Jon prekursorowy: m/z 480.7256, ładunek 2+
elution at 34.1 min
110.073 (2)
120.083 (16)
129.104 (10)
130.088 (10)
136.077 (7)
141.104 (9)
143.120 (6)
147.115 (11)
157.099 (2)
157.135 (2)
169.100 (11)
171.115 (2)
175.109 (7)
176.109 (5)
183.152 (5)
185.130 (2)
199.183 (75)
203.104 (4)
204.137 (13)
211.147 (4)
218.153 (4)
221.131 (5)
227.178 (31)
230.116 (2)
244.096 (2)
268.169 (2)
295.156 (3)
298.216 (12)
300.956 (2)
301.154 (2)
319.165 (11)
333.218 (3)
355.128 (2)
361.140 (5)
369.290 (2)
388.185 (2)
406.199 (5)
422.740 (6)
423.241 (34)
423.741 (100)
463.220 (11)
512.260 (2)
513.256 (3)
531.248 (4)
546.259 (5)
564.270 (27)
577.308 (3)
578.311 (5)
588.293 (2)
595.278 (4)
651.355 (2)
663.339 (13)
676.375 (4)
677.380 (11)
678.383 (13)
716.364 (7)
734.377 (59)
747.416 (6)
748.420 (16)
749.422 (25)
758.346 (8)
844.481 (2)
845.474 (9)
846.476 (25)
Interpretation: TTYFDDAK
Certainty: 90%
Modifications: none
Molecular formula: C43H61N9O16
Backbone bonds with an ion: 4 of 7
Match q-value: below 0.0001
Protein match: KpsF/GutQ family sugar-phosphate isomerase (KII88_06150, A0AB35G057)
Residues: 2-9
Protein's organism: Leuconostoc gelidum
Order not shown by the fragments: F4-D6
What each peak is: imm F (120.08) | y1-H2O (129.10) | y1-NH3 (130.09) | imm Y (136.08) | y1 (147.12) | a2 (175.11) | b2 (203.10) | y2 (218.15) | y5 (595.28) | y6 (758.35)

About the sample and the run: Sample conditions: material: bacterial cells; medium: meat simulation medium; time: exponential growth phase. Protein cleavage by trypsin. Instrument: Q Exactive HF-X (fragmentation by HCD).